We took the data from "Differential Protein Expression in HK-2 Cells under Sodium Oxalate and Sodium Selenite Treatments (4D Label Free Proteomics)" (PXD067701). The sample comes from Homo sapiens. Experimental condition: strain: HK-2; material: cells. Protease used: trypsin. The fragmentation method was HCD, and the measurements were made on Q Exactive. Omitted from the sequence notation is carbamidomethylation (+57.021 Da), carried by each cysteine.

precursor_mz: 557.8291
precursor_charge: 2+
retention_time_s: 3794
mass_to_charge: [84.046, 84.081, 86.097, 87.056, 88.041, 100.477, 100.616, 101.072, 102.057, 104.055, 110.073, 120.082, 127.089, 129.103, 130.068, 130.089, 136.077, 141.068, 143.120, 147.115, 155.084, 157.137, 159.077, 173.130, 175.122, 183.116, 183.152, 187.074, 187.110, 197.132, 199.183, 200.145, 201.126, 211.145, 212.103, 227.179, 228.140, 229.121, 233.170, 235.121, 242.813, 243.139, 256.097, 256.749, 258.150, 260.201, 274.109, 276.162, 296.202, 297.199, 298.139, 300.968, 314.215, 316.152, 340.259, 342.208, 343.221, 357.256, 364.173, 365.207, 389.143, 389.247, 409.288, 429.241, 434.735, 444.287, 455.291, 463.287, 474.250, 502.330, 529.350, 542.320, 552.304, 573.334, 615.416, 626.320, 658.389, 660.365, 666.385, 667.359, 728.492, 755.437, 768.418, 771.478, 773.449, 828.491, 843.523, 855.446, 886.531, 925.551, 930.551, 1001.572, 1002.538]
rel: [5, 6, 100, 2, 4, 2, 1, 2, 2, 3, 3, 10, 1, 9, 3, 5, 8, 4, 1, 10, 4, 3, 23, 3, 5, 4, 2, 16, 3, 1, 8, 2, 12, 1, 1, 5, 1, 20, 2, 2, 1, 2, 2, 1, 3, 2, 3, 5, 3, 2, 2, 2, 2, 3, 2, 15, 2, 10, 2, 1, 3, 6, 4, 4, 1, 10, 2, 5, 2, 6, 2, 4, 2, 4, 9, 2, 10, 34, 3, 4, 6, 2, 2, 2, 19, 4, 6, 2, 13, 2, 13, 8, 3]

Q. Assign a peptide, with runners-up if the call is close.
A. LDLISESPIK
Estimated confidence: almost certain

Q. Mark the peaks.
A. 147.115: y1, 260.201: y2, 357.256: y3, 444.287: y4, 573.334: y5, 660.365: y6, 773.449: y7, 886.531: y8, 1001.572: y9, 229.121: b2, 342.208: b3, 455.291: b4, 542.320: b5, 855.446: b8, 129.103: y1-H2O, 130.089: y1-NH3, 755.437: y7-H2O, 201.126: a2, 314.215: a3, 183.152: internal PI-CO, 199.183: internal LI-CO, 211.145: internal PI, 227.179: internal LI, 429.241: internal DLIS, 84.046: imm(E-H2O), 84.081: imm(K-NH3), 86.097: imm(L/I), 88.041: imm(D), 102.057: imm(E)

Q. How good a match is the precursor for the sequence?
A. Taking 557.8213 as the calculated m/z, the error equals +13.9 ppm.

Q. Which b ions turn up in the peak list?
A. b2, b3, b4, b5 and b8.